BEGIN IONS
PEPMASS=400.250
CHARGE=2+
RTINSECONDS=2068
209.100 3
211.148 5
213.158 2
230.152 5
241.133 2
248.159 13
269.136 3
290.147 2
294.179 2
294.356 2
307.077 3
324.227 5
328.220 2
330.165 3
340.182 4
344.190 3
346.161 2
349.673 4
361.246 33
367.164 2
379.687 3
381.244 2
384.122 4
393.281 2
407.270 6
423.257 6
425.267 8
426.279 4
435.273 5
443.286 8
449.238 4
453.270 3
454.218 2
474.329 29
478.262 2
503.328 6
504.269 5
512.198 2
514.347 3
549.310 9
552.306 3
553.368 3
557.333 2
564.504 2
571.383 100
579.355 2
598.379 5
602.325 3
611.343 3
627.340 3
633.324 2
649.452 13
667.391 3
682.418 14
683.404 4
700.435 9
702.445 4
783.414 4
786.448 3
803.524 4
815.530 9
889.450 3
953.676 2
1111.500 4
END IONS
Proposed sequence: DIIPLTK - very weak, 30% or DIPILTK - very weak, 20% or something else - weak, 50%
Two adjacent residues could be the other way round.
Explained peaks (top candidate):
230.152	y2-H2O
248.159	y2
324.227	internal-IIP
361.246	y3
553.368	y5-H2O
571.383	y5

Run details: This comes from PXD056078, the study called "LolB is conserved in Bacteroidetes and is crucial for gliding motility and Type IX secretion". Sample origin: Flavobacterium johnsoniae. The proteins underwent trypsin digestion. Spectra from timsTOF Pro.